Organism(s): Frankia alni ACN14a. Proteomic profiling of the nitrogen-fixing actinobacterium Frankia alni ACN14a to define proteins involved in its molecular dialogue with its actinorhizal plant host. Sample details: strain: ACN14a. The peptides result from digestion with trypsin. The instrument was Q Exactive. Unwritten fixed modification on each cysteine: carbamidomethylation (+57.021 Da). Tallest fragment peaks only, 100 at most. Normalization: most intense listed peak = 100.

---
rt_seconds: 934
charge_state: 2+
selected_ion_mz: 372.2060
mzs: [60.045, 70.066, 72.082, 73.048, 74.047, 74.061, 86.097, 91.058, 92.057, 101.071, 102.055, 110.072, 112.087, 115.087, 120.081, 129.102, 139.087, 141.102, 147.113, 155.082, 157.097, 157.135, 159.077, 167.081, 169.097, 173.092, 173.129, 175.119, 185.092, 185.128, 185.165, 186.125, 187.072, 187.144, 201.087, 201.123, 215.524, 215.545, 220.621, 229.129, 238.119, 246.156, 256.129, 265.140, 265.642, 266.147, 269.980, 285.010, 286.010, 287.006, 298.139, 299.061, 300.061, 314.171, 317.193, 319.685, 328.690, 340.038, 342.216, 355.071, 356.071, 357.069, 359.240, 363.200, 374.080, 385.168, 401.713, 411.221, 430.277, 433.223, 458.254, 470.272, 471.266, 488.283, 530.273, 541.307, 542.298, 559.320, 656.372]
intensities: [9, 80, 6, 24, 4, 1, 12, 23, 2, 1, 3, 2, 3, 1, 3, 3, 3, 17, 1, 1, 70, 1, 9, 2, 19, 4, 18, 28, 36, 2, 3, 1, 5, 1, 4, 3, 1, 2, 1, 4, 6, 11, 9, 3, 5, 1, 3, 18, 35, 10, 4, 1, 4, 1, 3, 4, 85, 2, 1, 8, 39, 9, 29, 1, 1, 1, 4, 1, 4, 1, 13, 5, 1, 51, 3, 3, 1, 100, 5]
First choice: SPAELAR (prob. 99%)
Mods: none; Intensity explained: 68%; Cleavages seen: 6 of 6; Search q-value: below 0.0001; Protein: 3-mercaptopyruvate sulfurtransferase (sseA, Q0REW6); Location: 212-218; Observed mass: 742.397 Da
Assignments:
  60.045 a1
  70.066 imm(P)
  86.097 imm(L/I)
  102.055 imm(E)
  112.087 imm(R-NH3)
  141.102 PA-CO internal
  157.097 a2
  157.135 LA-CO internal
  167.081 b2-H2O
  169.097 PA internal
  173.092 AE-CO internal
  175.119 y1
  185.092 b2
  185.128 LA internal
  201.087 AE internal
  229.129 y2-NH3
  238.119 b3-H2O
  246.156 y2
  256.129 b3
  298.139 PAE internal
  314.171 AEL internal
  319.685 y6-H2O^2+
  328.690 y6^2+
  342.216 y3-NH3
  359.240 y3
  363.200 precursor-H2O^2+
  385.168 b4
  411.221 PAEL internal
  470.272 y4-H2O
  488.283 y4
  541.307 y5-H2O
  542.298 y5-NH3
  559.320 y5
  656.372 y6